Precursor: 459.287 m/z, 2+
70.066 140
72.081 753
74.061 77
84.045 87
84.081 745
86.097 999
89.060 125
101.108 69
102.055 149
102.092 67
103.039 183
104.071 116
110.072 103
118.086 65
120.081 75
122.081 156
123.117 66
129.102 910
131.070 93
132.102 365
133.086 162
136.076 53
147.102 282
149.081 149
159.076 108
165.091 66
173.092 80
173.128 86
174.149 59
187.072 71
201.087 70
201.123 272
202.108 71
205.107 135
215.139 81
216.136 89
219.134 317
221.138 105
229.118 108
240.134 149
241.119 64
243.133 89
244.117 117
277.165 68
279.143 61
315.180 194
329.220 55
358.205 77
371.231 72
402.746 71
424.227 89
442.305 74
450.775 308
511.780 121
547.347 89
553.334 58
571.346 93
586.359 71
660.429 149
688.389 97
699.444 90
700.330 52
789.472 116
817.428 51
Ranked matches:
- KEISKISL (0.99)
Modified residues: none
Calculated mass: 916.5593 Da
Intensity explained: 42%
Protein match: Structural maintenance of chromosomes protein 4 (SMC4, Q9NTJ3)
Precursor neutral mass: 916.559 Da
Annotated peaks:
- immonium L/I, 86.097
- immonium K-NH3, 84.081
- y1, 132.102
- y2, 219.134
- p-NH3^2+, 450.775
- y2-H2O, 201.123
- b2-H2O, 240.134
- immonium E, 102.055
- y6, 660.429
- y7, 789.472
- b6, 699.444
- y5, 547.347
- immonium E-H2O, 84.045
- y4-H2O, 442.305
- b3, 371.231
- b5, 586.359
- a1, 101.108
- b2-NH3, 241.119
- internal ISK, 329.220

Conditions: organism=Homo sapiens. Conditions of this sample: strain: HMy2.C1R transfected with HLA-B*40:02; material: B lymphoblastoid cells; extract: HLA class I-bound peptides (W6/32 immunoaffinity, acid elution). The peptides were measured without protease digestion. Spectra from Q Exactive, fragmentation method HCD.